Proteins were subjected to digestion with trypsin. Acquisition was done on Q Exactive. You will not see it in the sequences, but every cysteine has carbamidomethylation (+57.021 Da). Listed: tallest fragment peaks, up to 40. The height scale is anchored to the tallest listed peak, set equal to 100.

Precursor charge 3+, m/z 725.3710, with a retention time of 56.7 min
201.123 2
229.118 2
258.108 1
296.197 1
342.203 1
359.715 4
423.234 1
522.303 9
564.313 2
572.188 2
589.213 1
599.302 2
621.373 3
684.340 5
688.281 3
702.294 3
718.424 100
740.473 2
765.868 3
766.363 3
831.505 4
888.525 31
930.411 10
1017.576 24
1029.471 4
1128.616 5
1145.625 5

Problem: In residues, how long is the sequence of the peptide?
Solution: 19 residues long.

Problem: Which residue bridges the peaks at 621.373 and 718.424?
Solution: It works out to 97.051, which fits proline (P) (residue mass 97.053).

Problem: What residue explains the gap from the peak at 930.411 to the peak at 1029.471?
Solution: The residue matching the gap of 99.060 is valine (V), residue mass 99.068.

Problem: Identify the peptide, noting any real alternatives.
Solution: DIIQETDDVQEGLPVVFTR, near certain

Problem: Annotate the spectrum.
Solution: 201.123 -> a_2+, 229.118 -> b_2+, 258.108 -> int QE, 296.197 -> int PVV, 342.203 -> b_3+, 359.715 -> y_6++, 423.234 -> y_3+, 522.303 -> y_4+, 564.313 -> y_10-H2O++, 599.302 -> b_5+, 621.373 -> y_5+, 718.424 -> y_6+, 831.505 -> y_7+, 888.525 -> y_8+, 930.411 -> b_8+, 1017.576 -> y_9+, 1029.471 -> b_9+, 1128.616 -> y_10-NH3+, 1145.625 -> y_10+

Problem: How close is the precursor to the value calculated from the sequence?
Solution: Theoretical m/z = 725.3707, thus error = +0.4 ppm.